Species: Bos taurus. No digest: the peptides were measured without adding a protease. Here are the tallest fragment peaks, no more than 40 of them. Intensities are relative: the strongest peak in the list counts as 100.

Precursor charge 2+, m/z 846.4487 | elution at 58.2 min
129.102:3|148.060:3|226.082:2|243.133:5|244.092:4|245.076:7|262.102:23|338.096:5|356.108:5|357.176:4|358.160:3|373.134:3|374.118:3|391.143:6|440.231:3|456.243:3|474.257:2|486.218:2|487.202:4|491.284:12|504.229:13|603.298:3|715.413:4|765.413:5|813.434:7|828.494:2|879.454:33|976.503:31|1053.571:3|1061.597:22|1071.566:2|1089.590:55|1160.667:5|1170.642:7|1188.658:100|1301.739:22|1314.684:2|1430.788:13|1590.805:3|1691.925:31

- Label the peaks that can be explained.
  y(1) 148.060
internal LE 243.133
y(2)-18 244.092
y(2)-17 245.076
y(2) 262.102
internal LEN 357.176
y(3)-18 373.134
y(3)-17 374.118
y(3) 391.143
b(8)^2+ 440.231
b(5)-18 456.243
b(5) 474.257
y(4)-18 486.218
y(4)-17 487.202
y(4) 504.229
y(5) 603.298
b(7) 765.413
y(7) 813.434
b(8) 879.454
b(9) 976.503
a(10) 1061.597
b(10) 1089.590
a(11) 1160.667
b(11)-18 1170.642
b(11) 1188.658
b(12) 1301.739
y(11)-17 1314.684
b(13) 1430.788

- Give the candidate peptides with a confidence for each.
  ATTSLKYNPLVLENE (confidence 99%)

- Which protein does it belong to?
  Apolipoprotein B (APOB, E1BNR0), residues 1653 to 1667.